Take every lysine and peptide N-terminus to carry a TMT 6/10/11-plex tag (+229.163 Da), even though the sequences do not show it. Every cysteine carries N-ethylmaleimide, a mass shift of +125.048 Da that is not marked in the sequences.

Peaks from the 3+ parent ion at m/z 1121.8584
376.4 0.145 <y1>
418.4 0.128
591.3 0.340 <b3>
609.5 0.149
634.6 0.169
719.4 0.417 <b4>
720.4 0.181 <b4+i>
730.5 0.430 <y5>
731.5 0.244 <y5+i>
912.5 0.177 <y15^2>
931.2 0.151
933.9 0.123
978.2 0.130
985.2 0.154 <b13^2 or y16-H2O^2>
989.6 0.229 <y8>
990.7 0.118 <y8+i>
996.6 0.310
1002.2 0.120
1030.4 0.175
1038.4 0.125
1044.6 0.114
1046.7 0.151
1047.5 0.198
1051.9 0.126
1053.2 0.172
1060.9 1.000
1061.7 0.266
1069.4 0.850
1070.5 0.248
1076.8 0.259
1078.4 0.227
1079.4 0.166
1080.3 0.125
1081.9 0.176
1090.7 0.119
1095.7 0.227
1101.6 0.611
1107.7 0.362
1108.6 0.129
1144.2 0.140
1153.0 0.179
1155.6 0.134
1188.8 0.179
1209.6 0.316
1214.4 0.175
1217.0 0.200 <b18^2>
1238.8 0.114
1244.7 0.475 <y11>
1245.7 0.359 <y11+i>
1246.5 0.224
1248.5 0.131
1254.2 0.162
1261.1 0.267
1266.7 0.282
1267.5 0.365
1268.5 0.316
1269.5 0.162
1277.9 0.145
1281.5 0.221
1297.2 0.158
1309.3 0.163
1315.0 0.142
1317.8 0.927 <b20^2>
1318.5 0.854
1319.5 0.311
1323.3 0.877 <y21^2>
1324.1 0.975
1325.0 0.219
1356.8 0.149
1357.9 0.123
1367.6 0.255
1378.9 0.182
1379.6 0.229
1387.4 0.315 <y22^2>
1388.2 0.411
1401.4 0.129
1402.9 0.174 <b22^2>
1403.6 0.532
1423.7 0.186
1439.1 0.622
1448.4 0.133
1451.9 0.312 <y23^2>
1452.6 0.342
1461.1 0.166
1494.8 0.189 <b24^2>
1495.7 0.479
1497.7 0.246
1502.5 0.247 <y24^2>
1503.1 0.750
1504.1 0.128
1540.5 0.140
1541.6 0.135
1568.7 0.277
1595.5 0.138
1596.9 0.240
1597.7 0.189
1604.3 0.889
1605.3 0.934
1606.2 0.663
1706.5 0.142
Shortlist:
1) MTEQPMMCAYCVTEPSAGSDVAAIK and a sodium ion in place of a proton (+21.982 Da), position not fixed by the fragments (prob. 0.90)
Source protein: Medium-chain specific acyl-CoA dehydrogenase, mitochondrial (Acadm, P45952) | Taxon: Mus musculus | Observed mass: 3362.553 Da

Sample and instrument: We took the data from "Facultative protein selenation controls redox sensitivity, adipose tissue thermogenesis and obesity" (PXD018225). Sample from Mus musculus. The proteins had been digested by trypsin. Recorded with CID fragmentation (instrument: LTQ Orbitrap Velos). Fragment m/z values are accurate only to about 0.5.